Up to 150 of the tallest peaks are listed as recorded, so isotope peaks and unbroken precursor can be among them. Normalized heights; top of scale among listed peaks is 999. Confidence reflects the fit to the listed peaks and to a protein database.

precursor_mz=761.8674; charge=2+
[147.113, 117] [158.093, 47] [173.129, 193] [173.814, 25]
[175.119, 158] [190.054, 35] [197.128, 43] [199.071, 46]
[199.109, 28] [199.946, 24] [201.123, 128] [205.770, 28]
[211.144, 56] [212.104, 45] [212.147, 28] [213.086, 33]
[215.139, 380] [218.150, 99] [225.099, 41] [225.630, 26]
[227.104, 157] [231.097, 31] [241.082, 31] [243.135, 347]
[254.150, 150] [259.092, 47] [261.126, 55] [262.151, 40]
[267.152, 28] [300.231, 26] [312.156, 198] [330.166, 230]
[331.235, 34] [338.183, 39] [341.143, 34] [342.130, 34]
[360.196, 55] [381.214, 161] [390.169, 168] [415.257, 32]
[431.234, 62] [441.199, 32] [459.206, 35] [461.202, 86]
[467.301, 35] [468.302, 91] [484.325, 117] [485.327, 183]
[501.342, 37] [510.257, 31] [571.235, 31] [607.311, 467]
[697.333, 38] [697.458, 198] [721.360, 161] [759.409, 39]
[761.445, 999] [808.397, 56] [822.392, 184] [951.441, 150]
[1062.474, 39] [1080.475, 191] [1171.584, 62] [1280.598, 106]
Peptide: LESLEETNPEYAK
Reliability: 99%
Modified residues: none
Precursor error: +0.2 ppm
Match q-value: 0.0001
Taxon: Homo sapiens
Stretches of unproven order: L1-E2
Annotation: y1 147.113, y2 218.150, y3 381.214, y4 510.257, y5 607.311, y6 721.360, y7 822.392, y8 951.441, y9 1080.475, y11 1280.598, b2 243.135, b3 330.166, y2-NH3 201.123, y9-H2O 1062.474, b3-H2O 312.156, a2 215.139, internal PE-CO 199.109, internal NP 212.104, internal ET-H2O 213.086, internal PE 227.104, internal ET 231.097, internal EE-H2O 241.082, internal EE 259.092, internal NPE 341.143, internal PEY 390.169, internal ESLE 459.206, internal PEYA 461.202

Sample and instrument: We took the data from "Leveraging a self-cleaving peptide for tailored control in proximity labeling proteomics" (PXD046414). The sample comes from Homo sapiens. The protease used was trypsin. Acquired on Q Exactive HF. Where isotope peaks gave a fragment's charge, it was converted to its singly charged m/z.